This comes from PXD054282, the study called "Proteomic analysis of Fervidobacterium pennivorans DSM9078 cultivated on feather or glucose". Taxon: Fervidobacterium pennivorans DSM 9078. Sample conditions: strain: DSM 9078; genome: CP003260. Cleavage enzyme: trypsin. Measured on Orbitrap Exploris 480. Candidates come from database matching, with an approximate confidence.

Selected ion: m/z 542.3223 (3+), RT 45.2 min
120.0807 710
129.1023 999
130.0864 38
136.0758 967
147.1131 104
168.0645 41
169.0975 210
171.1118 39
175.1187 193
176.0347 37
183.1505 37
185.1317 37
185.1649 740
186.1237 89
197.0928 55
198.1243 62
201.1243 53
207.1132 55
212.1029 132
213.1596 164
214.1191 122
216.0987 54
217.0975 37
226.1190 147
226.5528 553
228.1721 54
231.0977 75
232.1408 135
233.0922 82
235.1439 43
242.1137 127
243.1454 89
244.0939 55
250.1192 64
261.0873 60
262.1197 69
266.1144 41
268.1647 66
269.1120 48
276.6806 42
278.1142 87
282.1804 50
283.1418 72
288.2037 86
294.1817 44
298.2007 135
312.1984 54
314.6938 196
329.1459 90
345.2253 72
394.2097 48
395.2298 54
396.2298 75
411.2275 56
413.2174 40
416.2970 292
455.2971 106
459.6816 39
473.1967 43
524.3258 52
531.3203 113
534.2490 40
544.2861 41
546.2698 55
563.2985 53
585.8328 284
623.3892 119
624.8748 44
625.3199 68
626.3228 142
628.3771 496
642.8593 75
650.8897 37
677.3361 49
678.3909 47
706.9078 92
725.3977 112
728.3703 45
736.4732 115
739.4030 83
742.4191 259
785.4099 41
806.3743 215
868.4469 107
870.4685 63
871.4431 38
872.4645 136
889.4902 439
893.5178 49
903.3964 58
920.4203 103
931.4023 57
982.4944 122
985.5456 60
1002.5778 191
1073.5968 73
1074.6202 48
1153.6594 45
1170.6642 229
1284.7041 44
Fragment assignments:
  175.1187 y1 +R
  288.2037 y2 +L
  416.2970 y3 +K
  531.3203 y4 +D
  628.3771 y5 +P
  314.6938 y5^2
  742.4191 y6 +N
  889.4902 y7 +F
  1002.5778 y8 +I
  1073.5968 y9 +A
  1170.6642 y10 +P
  585.8328 y10^2
  1284.7041 y11 +N
  642.8593 y11^2
  706.9078 y12^2 +K
  213.1596 b2 +LV
  455.2971 b4 +KN
  276.6806 b5^2 +P
  623.3892 b6 +A
  312.1984 b6^2
  736.4732 b7 +I
  725.3977 y6-17
  872.4645 y7-17
  985.5456 y8-17
  268.1647 b5-17^2
  185.1649 a2
  169.0975 internal PA
  212.1029 internal NP
  228.1721 internal VK
  243.1454 internal KN
  262.1197 internal FN
  282.1804 internal PAI
  283.1418 internal NPA
  120.0807 imm(F)
Call: LVKNPAIFNPDKLR
Posterior probability: 99%
Next best: nothing close
Elemental formula: C75H125N21O19; Precursor mass error: -0.6 ppm; Matched intensity: 48%; Organism: Fervidobacterium pennivorans; Observed mass: 1623.945 Da; Order not fixed by the main ion series: L1-V2